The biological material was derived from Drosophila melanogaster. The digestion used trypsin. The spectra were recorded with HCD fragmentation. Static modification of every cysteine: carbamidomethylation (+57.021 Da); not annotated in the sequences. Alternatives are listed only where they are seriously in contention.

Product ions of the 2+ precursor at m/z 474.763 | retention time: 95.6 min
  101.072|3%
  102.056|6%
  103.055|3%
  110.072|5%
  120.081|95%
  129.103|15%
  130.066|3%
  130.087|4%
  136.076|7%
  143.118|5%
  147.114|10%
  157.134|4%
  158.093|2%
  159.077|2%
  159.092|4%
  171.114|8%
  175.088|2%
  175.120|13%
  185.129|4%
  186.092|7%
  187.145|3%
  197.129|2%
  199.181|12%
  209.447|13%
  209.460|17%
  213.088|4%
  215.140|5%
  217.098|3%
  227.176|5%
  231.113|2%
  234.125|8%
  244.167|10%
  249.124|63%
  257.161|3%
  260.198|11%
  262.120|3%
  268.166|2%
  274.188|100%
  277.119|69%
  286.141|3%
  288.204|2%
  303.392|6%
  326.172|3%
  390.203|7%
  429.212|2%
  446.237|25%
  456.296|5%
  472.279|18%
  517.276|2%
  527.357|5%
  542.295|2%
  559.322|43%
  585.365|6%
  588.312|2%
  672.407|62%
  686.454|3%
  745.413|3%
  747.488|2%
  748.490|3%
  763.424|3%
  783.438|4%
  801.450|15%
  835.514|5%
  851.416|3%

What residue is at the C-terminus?
The residue is arginine (R).

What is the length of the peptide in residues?
Residues: 8.

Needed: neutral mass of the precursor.
In daltons, 947.511, from (m/z − 1.00728) × 2.

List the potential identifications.
FEIIGDVR
Assignment confidence: secure
Next best: none found

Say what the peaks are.
ion	m/z
y2	274.188
imm(F)	120.081
b2	277.119
a2	249.124
y6	672.407
y5	559.322
y4	446.237
y7	801.450
y1	175.120
internal II-CO	199.181
internal IG	171.114
b3	390.203
imm(E)	102.056
internal IG-CO	143.118
internal II	227.176
y7-H2O	783.438
y2-NH3	257.161
internal IGD	286.141
y1-NH3	158.093
y4-NH3	429.212
b5-H2O	542.295

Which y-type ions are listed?
y1, y2, y4, y5, y6 and y7.